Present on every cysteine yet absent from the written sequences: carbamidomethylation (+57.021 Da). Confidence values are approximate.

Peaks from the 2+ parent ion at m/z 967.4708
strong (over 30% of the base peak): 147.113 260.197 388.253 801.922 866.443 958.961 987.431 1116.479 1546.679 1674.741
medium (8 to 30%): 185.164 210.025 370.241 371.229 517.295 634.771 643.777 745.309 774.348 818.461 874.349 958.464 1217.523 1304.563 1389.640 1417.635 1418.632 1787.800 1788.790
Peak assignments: 147.113 [y(1) +K]; 260.197 [y(2) +L]; 388.253 [y(3) +Q]; 517.295 [y(4) +E]; 818.461 [y(7) +TSL]; 801.922 [y(13)²⁺]; 866.443 [y(14)²⁺ +E]; 745.309 [b(6)]; 874.349 [b(7) +E]; 987.431 [b(8) +I]; 1116.479 [b(9) +E]; 1217.523 [b(10) +T]; 1304.563 [b(11) +S]; 1417.635 [b(12) +L]; 1546.679 [b(13) +E]; 1674.741 [b(14) +Q]; 1787.800 [b(15) +L]; 371.229 [y(3)-NH3]; 643.777 [b(11)-H2O²⁺]; 1389.640 [a(12)]; 958.464 [precursor-H2O²⁺]; 958.961 [precursor-NH3²⁺]; 1418.632 [b(12)+i]; 1788.790 [b(15)+i]
Best candidate: SDEERQEIETSLEQLK - confident, 99%
Modifications: none | Error: -0.3 ppm | Explained intensity: 91% | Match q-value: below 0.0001 | Taxon: Pseudomonas aeruginosa | Precursor neutral mass: 1932.927 Da

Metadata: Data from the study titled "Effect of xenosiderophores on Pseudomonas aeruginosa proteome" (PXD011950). The sample was obtained from Pseudomonas aeruginosa PAO1. The study asks how Pseudomonas aeruginosa changes its proteome when it senses siderophores made by other microbes (xenosiderophores). PAO1 was grown under iron starvation with or without different xenosiderophores, and cell lysates were analysed by shotgun proteomics in biological triplicates. The digestion used trypsin. The instrument was Q Exactive.